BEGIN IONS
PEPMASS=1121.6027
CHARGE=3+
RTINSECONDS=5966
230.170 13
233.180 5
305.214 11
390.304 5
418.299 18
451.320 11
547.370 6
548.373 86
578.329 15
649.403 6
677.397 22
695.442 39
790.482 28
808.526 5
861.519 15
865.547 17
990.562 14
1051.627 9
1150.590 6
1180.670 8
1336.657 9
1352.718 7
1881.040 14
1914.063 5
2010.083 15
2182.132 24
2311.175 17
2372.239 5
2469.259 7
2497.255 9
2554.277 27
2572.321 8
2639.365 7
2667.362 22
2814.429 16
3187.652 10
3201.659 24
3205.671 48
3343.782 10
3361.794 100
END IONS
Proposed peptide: [TMTpro]-LC[Carbamidomethyl]VIAEC[Carbamidomethyl]GELK[TMTpro]EGDEWGIFPK[TMTpro]
Conf.: 0.99
Molecular formula: C133[13C]21H243N29[15N]6O43S2
Theoretical neutral mass: 3361.7872 Da
Bonds covered: 17 of 20
Ion assignments: 451.32 -> y1, 548.37 -> y2, 695.44 -> y3, 808.53 -> y4, 865.55 -> y5, 1051.63 -> y6, 1180.67 -> y7, 1352.72 -> y9, 1914.06 -> y11, 418.30 -> b1, 578.33 -> b2, 677.40 -> b3, 790.48 -> b4, 861.52 -> b5, 990.56 -> b6, 1150.59 -> b7, 1336.66 -> b9, 390.30 -> a1, 649.40 -> a3, 305.21 -> cleaved tag

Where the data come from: The sample is from Rattus norvegicus. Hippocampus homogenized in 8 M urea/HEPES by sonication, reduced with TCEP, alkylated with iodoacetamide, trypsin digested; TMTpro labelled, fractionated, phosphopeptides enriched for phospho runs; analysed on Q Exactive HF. The protease used was trypsin. Recorded on Q Exactive HF.